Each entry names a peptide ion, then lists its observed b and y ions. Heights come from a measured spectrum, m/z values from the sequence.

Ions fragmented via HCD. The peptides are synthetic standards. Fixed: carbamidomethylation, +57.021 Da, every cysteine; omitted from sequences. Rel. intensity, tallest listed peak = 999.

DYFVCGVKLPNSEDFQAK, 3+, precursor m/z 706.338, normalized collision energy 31
147.113 118 y1
218.150 158 y2
247.142 105 y4 2+
279.098 999 b2
346.208 66 y3
426.166 539 b3
493.277 223 y4
518.241 184 y9 2+
525.234 66 b4
574.783 13 y10 2+
608.304 145 y5
638.830 145 y11 2+
716.875 171 y13 2+
737.346 79 y6
796.891 868 y14 2+
824.378 171 y7
841.355 66 b7
846.425 381 y15 2+
919.959 237 y16 2+
938.421 131 y8
1035.474 986 y9
1148.558 250 y10
1276.653 92 y11

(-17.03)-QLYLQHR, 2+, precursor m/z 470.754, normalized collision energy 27
175.119 220 y1
225.123 40 b2
277.164 250 y4 2+
312.178 629 y2
358.696 569 y5 2+
388.187 380 b3
415.238 30 y6 2+
440.236 999 y3
501.271 150 b4
553.320 519 y4
629.329 10 b5
716.384 140 y5
766.388 50 b6

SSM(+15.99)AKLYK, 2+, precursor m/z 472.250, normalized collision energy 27
147.113 979 y1
175.071 460 b2
310.176 410 y2
322.107 170 b3
385.217 879 y6 2+
393.144 170 b4
423.260 280 y3
428.733 999 y7 2+
521.239 100 b5
551.355 250 y4
622.392 679 y5
634.323 330 b6
769.428 589 y6
797.386 470 b7
856.460 60 y7

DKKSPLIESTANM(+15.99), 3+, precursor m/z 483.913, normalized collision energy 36
166.053 999 y1
244.129 130 b2
278.658 30 b5 2+
280.096 270 y2
335.200 170 b6 2+
351.133 20 y3
372.224 70 b3
391.742 100 b7 2+
456.263 130 b8 2+
459.256 110 b4
499.779 50 b9 2+
550.303 80 b10 2+
556.309 40 b5
585.822 80 b11 2+
642.843 30 b12 2+
669.393 130 b6
782.477 90 b7
911.520 70 b8
998.552 10 b9

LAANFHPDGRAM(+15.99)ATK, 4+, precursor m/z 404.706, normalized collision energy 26
147.113 150 y1
185.128 240 b2
248.160 30 y2
319.198 10 y3
321.496 50 y9 3+
367.182 60 y10 3+
375.700 799 y7 2+
376.198 320 b7 2+
416.205 70 y11 3+
433.213 70 y8 2+
433.711 10 b8 2+
454.219 260 y12 3+
477.898 789 y13 3+
481.740 999 y9 2+
501.577 719 y14 3+
550.269 470 y10 2+
623.803 200 y11 2+
680.825 310 y12 2+
716.344 70 y13 2+
750.393 30 y7
865.420 20 y8
962.472 190 y9

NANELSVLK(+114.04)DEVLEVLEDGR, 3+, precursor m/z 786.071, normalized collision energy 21
175.119 110 y1
186.087 270 b2
232.140 120 y2
347.167 210 y3
409.206 60 y7 2+
429.173 230 b4
465.748 80 y8 2+
476.210 759 y4
542.257 290 b5
589.294 759 y5
629.289 130 b6
664.328 230 b11 2+
688.362 749 y6
713.862 290 b12 2+
728.357 140 b7
758.386 769 y12 2+
770.404 280 b13 2+
814.928 300 y13 2+
817.405 999 y7
834.926 400 b14 2+
841.441 170 b8
864.462 160 y14 2+
884.460 330 b15 2+
907.978 579 y15 2+
930.489 779 y8
964.520 310 y16 2+
1029.042 230 y17 2+
1029.557 420 y9
1086.063 509 y18 2+
1273.627 120 y11
1327.649 120 b11
1426.717 90 b12

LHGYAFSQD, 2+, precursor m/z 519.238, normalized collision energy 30
134.045 220 y1
251.150 290 b2
262.103 220 y2
308.172 110 b3
345.174 100 b6 2+
349.135 140 y3
388.690 120 b7 2+
471.235 140 b4
496.204 30 y4
542.272 639 b5
689.341 999 b6
776.373 270 b7
904.431 60 b8